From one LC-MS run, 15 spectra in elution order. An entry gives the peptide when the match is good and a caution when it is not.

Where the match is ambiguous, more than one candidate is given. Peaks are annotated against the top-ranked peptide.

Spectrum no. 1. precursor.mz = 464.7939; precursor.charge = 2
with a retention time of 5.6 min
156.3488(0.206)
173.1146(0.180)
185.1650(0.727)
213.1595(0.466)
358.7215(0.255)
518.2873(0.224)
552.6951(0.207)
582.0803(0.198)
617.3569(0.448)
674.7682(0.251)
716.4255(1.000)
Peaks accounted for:
y5 518.2873
y6 617.3569
y7 716.4255
y7 2+ 358.7215
b2 213.1595
a2 185.1650
Likeliest peptide: VLVVAKGDK
Estimated confidence: fairly confident

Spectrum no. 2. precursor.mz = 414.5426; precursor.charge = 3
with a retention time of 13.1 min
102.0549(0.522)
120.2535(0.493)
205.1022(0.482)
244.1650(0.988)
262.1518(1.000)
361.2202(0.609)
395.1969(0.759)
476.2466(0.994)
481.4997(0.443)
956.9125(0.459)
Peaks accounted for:
y2 262.1518
y3 361.2202
y4 476.2466
b4 395.1969
imm(E) 102.0549
Likeliest peptide: SLHGIEEDVSR
Estimated confidence: fairly confident

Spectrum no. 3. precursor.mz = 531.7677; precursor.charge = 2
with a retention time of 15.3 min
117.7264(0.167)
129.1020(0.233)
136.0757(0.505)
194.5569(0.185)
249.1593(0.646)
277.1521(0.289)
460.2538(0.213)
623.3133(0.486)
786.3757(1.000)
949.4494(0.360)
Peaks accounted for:
y4 460.2538
y5 623.3133
y6 786.3757
y7 949.4494
b2 277.1521
a2 249.1593
imm(Y) 136.0757
Likeliest peptide: IYYYSTPR
Estimated confidence: confident

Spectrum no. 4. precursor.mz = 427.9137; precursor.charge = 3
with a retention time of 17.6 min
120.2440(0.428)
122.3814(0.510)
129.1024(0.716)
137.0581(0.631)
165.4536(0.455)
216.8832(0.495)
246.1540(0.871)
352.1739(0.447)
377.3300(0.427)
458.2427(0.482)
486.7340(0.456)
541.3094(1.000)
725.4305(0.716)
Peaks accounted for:
y2 246.1540
y4 458.2427
b5 541.3094
b7 725.4305
Likeliest peptide: RAAELIAVPDAR
Estimated confidence: fairly confident

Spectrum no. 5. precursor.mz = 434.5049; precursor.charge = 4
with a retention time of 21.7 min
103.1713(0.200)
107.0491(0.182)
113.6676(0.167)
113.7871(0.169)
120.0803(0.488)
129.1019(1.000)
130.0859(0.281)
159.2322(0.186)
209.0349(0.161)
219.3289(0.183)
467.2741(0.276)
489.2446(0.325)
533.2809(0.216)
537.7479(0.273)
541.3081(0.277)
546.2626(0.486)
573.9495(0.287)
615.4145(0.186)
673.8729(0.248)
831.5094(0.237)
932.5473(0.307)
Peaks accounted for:
y5 615.4145
y7 831.5094
y8 932.5473
y12 2+ 673.8729
y14 3+ 541.3081
y1-H2O 129.1019
y1-NH3 130.0859
imm(F) 120.0803
Likeliest peptide: IFKEATLTTDKLNIK
Estimated confidence: fairly confident

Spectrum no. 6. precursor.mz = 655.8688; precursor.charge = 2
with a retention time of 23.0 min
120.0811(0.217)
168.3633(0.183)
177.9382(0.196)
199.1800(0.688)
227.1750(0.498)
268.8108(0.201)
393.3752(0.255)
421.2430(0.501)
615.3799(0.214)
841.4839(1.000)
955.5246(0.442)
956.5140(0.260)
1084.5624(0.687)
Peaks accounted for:
y5 615.3799
y7 841.4839
y7 2+ 421.2430
y8 955.5246
y9 1084.5624
b2 227.1750
a2 199.1800
Likeliest peptide: ILENPEIVEVR
Estimated confidence: fairly confident

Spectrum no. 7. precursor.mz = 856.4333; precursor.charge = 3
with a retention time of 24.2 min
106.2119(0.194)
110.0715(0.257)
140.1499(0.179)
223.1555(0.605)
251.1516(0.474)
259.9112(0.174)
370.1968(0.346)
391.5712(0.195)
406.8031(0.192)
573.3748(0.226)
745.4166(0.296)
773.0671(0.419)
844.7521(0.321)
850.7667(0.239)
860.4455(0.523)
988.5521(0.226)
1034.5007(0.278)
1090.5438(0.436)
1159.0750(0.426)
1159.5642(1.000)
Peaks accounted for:
y5 573.3748
y7 745.4166
y8 860.4455
y9 988.5521
y20 2+ 1090.5438
y21 2+ 1159.0750
b2 251.1516
b3-H2O 370.1968
a2 223.1555
precursor-NH3 3+ 850.7667
imm(H) 110.0715
Likeliest peptide: HIHLSTEEGANYNLKDGDIVSVR
Estimated confidence: fairly confident

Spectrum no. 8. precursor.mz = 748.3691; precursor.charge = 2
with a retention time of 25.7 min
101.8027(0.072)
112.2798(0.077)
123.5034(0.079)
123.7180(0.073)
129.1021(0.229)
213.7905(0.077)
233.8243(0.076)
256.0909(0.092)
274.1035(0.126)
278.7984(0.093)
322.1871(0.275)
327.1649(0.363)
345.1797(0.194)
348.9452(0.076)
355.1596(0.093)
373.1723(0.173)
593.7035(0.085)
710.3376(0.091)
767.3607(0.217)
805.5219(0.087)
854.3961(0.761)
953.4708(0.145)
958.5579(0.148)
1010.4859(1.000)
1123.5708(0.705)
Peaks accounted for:
y2 322.1871
y6 710.3376
y7 767.3607
y8 854.3961
y9 953.4708
y10 1010.4859
y11 1123.5708
b3 274.1035
b4 373.1723
b3-H2O 256.0909
b4-H2O 355.1596
Likeliest peptide: ESGVLGVSGVSSDFR
Estimated confidence: confident

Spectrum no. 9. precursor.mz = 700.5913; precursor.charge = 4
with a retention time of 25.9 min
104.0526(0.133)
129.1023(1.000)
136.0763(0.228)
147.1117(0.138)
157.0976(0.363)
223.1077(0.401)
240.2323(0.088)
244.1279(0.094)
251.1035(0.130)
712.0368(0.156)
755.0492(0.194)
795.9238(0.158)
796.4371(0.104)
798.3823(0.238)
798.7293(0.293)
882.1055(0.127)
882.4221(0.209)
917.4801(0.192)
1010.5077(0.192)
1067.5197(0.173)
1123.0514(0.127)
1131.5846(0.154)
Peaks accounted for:
y1 147.1117
y15 2+ 795.9238
y17 2+ 917.4801
y21 2+ 1131.5846
y22 3+ 798.3823
b2 157.0976
b3 244.1279
y21-NH3 2+ 1123.0514
a2 129.1023
int. SY-CO 223.1077
int. SY 251.1035
imm(M) 104.0526
imm(Y) 136.0763
Likeliest peptide: GVSYMENNAGWHGKGPNAEQVEIALK
Estimated confidence: fairly confident

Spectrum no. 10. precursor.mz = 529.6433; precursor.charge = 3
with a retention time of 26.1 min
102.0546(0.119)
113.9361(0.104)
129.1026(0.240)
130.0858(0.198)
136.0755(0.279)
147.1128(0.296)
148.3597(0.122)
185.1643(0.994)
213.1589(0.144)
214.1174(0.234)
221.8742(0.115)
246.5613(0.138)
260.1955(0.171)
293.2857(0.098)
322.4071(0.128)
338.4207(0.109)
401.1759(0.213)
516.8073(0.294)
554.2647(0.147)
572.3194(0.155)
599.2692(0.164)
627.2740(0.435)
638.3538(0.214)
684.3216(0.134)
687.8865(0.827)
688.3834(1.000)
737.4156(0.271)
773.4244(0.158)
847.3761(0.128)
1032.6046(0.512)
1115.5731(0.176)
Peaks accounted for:
y1 147.1128
y2 260.1955
y9 1032.6046
y9 2+ 516.8073
y11 2+ 638.3538
y12 2+ 687.8865
y13 2+ 737.4156
b2 213.1589
y1-H2O 129.1026
y1-NH3 130.0858
y10-H2O 2+ 572.3194
a2 185.1643
int. VN 214.1174
imm(E) 102.0546
imm(Y) 136.0755
y12 2+ isotope 688.3834
Likeliest peptide: LVVNEPYKAAELLK
Estimated confidence: fairly confident

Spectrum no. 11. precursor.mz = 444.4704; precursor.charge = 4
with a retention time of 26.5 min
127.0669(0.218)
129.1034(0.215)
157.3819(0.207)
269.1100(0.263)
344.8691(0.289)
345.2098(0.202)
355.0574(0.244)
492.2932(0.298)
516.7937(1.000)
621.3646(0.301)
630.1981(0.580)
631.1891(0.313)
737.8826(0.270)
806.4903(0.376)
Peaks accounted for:
y4 492.2932
y7 806.4903
y9 2+ 516.7937
y9 3+ 344.8691
b2 269.1100
b5 630.1981
Likeliest peptide: MHDMDIPESVKFIGR
Estimated confidence: fairly confident

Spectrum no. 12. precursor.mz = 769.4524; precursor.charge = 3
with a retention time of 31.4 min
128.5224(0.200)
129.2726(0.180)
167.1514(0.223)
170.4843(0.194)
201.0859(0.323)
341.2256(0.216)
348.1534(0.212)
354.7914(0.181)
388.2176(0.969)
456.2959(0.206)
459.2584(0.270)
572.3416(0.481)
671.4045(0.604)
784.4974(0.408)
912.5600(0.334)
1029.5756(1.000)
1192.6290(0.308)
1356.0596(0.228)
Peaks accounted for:
y4 388.2176
y5 459.2584
y6 572.3416
y7 671.4045
y8 784.4974
y9 912.5600
int. AE 201.0859
Likeliest peptide: VAAILKGQTVAENVQLVIAPGSK
Estimated confidence: fairly confident

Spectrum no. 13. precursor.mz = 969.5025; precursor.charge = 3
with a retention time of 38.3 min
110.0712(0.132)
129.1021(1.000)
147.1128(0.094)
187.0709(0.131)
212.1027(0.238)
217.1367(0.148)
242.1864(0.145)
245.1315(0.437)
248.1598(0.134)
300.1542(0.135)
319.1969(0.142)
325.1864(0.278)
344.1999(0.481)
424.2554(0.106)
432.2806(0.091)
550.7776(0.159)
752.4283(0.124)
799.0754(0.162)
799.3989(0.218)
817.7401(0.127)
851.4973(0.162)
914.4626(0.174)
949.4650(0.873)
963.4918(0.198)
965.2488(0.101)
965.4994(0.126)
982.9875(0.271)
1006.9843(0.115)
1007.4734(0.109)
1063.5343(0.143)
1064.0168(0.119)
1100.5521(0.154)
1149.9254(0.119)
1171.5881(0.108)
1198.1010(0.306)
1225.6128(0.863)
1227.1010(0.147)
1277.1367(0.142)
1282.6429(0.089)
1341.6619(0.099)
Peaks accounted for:
y17 2+ 949.4650
y18 2+ 1006.9843
y22 2+ 1225.6128
b2 245.1315
b3 344.1999
a2 217.1367
precursor-H2O 3+ 963.4918
int. IPN 325.1864
int. VIPN 424.2554
Likeliest peptide: MLVIPNIIDPSVPIGRDDSENVEVER
Estimated confidence: tentative

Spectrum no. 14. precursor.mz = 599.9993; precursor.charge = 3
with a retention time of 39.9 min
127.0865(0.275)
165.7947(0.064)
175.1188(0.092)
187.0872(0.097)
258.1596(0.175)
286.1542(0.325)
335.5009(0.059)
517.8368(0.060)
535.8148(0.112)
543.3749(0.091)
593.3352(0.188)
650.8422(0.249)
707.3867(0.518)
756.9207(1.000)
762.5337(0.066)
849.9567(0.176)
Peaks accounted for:
y1 175.1188
y4 543.3749
y9 2+ 535.8148
y10 2+ 593.3352
y11 2+ 650.8422
y12 2+ 707.3867
y13 2+ 756.9207
y14 2+ 849.9567
b2 286.1542
a2 258.1596
Likeliest peptide: VWVIDDEAVIDRLVR
Estimated confidence: confident

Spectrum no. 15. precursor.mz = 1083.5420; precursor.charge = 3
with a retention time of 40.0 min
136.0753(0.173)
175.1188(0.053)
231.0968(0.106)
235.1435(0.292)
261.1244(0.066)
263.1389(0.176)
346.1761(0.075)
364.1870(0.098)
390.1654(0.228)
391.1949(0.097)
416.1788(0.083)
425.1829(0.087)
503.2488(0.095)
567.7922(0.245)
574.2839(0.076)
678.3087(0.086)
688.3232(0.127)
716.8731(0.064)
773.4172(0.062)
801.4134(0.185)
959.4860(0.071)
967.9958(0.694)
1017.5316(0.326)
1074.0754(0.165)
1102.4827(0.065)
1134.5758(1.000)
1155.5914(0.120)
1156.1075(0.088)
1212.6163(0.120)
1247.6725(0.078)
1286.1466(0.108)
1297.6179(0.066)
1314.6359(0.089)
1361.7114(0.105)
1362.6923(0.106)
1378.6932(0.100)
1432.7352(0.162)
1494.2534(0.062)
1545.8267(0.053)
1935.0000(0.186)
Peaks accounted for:
y1 175.1188
y9 1134.5758
y9 2+ 567.7922
y10 1247.6725
y11 1361.7114
y12 1432.7352
y12 2+ 716.8731
y13 1545.8267
y13 2+ 773.4172
y16 1935.0000
y16 2+ 967.9958
y17 2+ 1017.5316
y18 2+ 1074.0754
y19 2+ 1155.5914
y20 2+ 1212.6163
y21 2+ 1286.1466
y23 2+ 1378.6932
b2 263.1389
b3 364.1870
b6 678.3087
b9 1102.4827
b11 1314.6359
y16-NH3 2+ 959.4860
b3-H2O 346.1761
b11-NH3 1297.6179
a2 235.1435
int. TE 231.0968
int. PY 261.1244
int. PYE 390.1654
int. NYI 391.1949
int. TEGQ 416.1788
int. FNY 425.1829
int. PYEI 503.2488
int. PYEIA 574.2839
imm(Y) 136.0753
Likeliest peptide: YVTEGQFNYIVPYEIANIPEAKEEYIR
Estimated confidence: confident

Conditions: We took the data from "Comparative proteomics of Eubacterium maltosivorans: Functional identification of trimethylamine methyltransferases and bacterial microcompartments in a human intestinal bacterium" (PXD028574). Species sampled: Eubacterium maltosivorans. The protein sample was treated with trypsin for digestion. Instrument: Orbitrap Exploris 480; fragmentation: HCD.